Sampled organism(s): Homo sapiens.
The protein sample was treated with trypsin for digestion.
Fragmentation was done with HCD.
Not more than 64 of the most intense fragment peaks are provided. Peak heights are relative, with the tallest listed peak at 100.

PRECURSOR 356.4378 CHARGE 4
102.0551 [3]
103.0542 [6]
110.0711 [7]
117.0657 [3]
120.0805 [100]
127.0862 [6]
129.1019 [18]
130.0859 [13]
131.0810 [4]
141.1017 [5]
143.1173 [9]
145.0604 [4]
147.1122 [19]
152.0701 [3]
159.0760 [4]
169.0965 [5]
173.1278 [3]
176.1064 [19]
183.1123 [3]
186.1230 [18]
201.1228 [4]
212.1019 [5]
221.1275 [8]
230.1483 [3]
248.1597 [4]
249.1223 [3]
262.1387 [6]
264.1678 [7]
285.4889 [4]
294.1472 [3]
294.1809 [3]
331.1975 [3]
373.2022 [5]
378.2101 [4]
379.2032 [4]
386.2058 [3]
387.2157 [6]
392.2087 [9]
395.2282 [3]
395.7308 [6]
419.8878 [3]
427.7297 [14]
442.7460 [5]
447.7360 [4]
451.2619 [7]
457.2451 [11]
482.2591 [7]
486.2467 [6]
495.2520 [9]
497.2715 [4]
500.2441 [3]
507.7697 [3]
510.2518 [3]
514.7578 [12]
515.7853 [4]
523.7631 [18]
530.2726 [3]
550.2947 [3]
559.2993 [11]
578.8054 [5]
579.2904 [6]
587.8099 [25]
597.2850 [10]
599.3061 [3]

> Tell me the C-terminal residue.
Lysine (K).

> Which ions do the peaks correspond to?
147.1122  y1 +K
262.1387  y2 +D
451.2619  y7++
515.7853  y8++ +E
559.2993  y9++ +S
373.2022  y9+++
587.8099  y10++ +G
392.2087  y10+++
249.1223  b2 +FT
129.1019  y1-H2O
130.0859  y1-NH3
386.2058  y6-NH3++
442.7460  y7-NH3++
550.2947  y9-H2O++
578.8054  y10-H2O++
221.1275  a2
117.0657  internal GS-CO
131.0810  internal TG-CO
145.0604  internal GS
159.0760  internal TG
102.0551  imm. E
120.0805  imm. F

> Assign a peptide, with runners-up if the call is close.
FTGSEIRVRDDK (0.99)

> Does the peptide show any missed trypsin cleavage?
The enzyme failed to cut after R7 and R9, giving a count of 2.

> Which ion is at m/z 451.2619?
Assignment for m/z 451.2619: y7++, i.e. the last 7 residues (IRVRDDK), charge 2+.

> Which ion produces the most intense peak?
The annotation at m/z 120.0805 is imm. F, which stands for the immonium ion of phenylalanine.